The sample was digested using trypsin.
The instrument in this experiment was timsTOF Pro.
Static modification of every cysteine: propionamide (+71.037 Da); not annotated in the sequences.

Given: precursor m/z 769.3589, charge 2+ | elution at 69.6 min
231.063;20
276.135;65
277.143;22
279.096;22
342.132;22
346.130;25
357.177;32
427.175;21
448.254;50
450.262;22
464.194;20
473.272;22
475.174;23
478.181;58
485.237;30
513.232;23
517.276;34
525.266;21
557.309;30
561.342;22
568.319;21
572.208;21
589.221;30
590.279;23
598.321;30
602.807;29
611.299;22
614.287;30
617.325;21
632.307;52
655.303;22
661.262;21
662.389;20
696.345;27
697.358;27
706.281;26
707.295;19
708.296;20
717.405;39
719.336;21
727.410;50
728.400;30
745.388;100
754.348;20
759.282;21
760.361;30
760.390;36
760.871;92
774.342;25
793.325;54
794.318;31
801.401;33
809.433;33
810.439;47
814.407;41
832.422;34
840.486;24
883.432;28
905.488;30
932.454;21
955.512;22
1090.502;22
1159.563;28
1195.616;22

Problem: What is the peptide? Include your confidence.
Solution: FQIQDISVETEDN
ID confidence: 99%

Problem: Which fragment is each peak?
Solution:
m/z 231.063: y2-NH3+
m/z 276.135: b2+
m/z 357.177: IQD internal
m/z 478.181: y4+
m/z 485.237: QIQD internal
m/z 517.276: b4+
m/z 589.221: y5-H2O+
m/z 614.287: b5-H2O+
m/z 632.307: b5+
m/z 706.281: y6+
m/z 745.388: b6+
m/z 760.361: parent-H2O++
m/z 793.325: y7+
m/z 814.407: b7-H2O+
m/z 832.422: b7+

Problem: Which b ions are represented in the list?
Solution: b2, b4, b5, b6 and b7.